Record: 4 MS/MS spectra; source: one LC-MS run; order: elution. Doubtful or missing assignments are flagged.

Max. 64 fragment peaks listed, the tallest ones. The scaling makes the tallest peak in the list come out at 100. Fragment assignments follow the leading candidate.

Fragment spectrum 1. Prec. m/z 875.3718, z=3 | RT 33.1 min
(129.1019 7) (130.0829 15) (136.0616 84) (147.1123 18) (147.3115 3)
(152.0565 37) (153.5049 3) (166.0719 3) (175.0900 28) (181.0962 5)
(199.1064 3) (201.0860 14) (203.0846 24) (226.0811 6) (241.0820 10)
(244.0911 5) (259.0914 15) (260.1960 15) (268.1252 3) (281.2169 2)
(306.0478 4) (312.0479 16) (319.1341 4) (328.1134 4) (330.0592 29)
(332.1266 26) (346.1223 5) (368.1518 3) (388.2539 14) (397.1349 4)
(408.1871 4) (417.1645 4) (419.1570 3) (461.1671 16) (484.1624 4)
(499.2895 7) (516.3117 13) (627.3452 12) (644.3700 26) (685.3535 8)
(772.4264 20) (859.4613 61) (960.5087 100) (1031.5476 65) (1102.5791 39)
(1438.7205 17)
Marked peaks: 147.1123 [y1], 260.1960 [y2], 388.2539 [y3], 516.3117 [y4], 644.3700 [y5], 772.4264 [y6], 859.4613 [y7], 960.5087 [y8], 1031.5476 [y9], 1102.5791 [y10], 203.0846 [b2], 332.1266 [b3], 461.1671 [b4], 129.1019 [y1-H2O], 499.2895 [y4-NH3], 627.3452 [y5-NH3], 685.3535 [y13-H3PO4^2], 175.0900 [a2], 181.0962 [int. PT-H2O], 199.1064 [int. PT], 201.0860 [int. AE], 241.0820 [int. EE-H2O], 259.0914 [int. EE], 328.1134 [int. EES-H2O], 346.1223 [int. EES]
Rank 1: MAEESSSSSSSSS[Phospho]PTAATSQQQQLK (confidence 0.85)
Mods: phosphorylation on S13 | Chemical formula: C99H167N30O49PS | Precursor neutral mass: 2623.094 Da

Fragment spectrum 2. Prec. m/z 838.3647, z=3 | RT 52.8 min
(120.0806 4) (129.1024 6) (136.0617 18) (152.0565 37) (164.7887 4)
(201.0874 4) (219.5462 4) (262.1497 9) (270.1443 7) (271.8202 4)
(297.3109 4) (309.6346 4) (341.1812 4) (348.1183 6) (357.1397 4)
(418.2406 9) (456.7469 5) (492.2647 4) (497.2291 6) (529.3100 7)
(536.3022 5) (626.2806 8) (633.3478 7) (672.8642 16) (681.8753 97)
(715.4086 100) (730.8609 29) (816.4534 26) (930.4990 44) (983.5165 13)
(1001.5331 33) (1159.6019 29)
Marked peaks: no assignments
Rank 1: no confident match
Precursor neutral mass: 2512.072 Da

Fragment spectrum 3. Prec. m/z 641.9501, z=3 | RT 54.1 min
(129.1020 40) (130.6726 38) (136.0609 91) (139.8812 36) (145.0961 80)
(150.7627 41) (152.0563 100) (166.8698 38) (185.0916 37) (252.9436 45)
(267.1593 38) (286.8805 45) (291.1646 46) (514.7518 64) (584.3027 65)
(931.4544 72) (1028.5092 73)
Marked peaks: 291.1646 [y3], 931.4544 [y9], 1028.5092 [y10], 514.7518 [y10^2], 129.1020 [y1-H2O], 145.0961 [a2]
Rank 1: TAESQT[Phospho]PTPSATSFFSGK (confidence 0.35); alternatively TAES[Phospho]QTPTPSATSFFSGK (confidence 0.10); alternatively TAESQTPT[Phospho]PSATSFFSGK (confidence 0.05); alternatively T[Phospho]AESQTPTPSATSFFSGK (confidence 0.05)
Precursor neutral mass: 1922.828 Da

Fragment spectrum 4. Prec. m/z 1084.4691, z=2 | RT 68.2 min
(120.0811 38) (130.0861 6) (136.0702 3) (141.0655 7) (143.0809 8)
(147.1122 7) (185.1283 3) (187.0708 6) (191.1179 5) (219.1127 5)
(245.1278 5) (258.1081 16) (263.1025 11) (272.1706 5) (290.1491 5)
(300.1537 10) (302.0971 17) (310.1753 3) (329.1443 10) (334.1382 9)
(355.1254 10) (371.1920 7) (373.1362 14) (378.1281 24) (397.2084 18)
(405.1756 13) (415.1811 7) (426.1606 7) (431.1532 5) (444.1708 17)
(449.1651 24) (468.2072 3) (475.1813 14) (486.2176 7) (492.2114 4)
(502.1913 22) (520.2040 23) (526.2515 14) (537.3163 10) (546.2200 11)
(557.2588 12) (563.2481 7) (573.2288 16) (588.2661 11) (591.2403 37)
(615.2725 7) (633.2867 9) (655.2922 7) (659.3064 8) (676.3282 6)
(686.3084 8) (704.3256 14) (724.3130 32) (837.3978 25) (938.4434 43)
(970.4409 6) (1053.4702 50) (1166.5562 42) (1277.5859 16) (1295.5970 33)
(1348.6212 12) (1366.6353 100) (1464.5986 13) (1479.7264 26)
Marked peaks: 147.1122 [y1], 310.1753 [y2], 397.2084 [y3], 526.2515 [y4], 655.2922 [y5], 1464.5986 [y12], 143.0809 [b2], 290.1491 [b3], 405.1756 [b4], 520.2040 [b5], 591.2403 [b6], 704.3256 [b7], 130.0861 [y1-NH3], 724.3130 [y6-H3PO4], 837.3978 [y7-H3PO4], 938.4434 [y8-H3PO4], 1053.4702 [y9-H3PO4], 1166.5562 [y10-H3PO4], 1295.5970 [y11-H3PO4], 1366.6353 [y12-H3PO4], 1479.7264 [y13-H3PO4], 502.1913 [b5-H2O], 573.2288 [b6-H2O], 686.3084 [b7-H2O], 492.2114 [a5], 563.2481 [a6], 676.3282 [a7], 185.1283 [int. AI], 187.0708 [int. DA], 191.1179 [int. AF-CO], 219.1127 [int. AF], 263.1025 [int. FD], 300.1537 [int. DAI], 302.0971 [int. DDA], 334.1382 [int. AFD], 371.1920 [int. DAIA], 378.1281 [int. FDD], 415.1811 [int. DDAI], 449.1651 [int. AFDD], 120.0811 [imm(F)]
Rank 1: AAFDDAIAELDTLS[Phospho]EESYK (confidence 0.99)
Mods: phosphorylation on S14 | Chemical formula: C91H139N20O39P | Precursor neutral mass: 2166.924 Da

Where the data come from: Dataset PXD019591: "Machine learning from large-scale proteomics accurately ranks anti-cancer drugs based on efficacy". The sample was taken from Homo sapiens. Recorded for this sample: material: cancer cell line. Enzyme used for proteolysis: trypsin. Measurements were performed with Q Exactive Plus as the instrument.